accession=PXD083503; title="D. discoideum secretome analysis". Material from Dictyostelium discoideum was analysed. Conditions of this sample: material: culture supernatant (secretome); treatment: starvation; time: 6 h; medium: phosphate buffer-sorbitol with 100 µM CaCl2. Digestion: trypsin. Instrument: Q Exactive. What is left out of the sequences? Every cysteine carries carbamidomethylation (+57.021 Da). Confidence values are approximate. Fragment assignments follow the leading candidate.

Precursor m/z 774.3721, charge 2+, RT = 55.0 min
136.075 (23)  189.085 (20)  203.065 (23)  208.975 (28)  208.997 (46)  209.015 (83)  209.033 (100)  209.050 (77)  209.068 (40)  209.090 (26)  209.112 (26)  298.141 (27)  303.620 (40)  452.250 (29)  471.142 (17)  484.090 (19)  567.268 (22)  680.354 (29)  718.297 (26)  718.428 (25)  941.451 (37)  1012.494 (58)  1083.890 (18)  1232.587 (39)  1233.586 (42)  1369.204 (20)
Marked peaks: Imm-Y 136.075 | b2 203.065 | b3-H2O 298.141 | y4 452.250 | y5 567.268 | y6 680.354 | y8 941.451 | y9 1012.494 | y11 1232.587 | y11 isotope 1233.586
Putative IDs:
1) DSIGYANFIDSFAK (prob. 0.90)
Chemical formula: C71H102N16O23
Calculated mass: 1546.7304 Da
Precursor mass error: -0.5 ppm
Matched intensity: 35%
Bond coverage: 7 of 13
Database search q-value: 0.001
Protein: GH18 domain-containing protein (DDB_G0293428, Q54BU3)
Taxon: Dictyostelium discoideum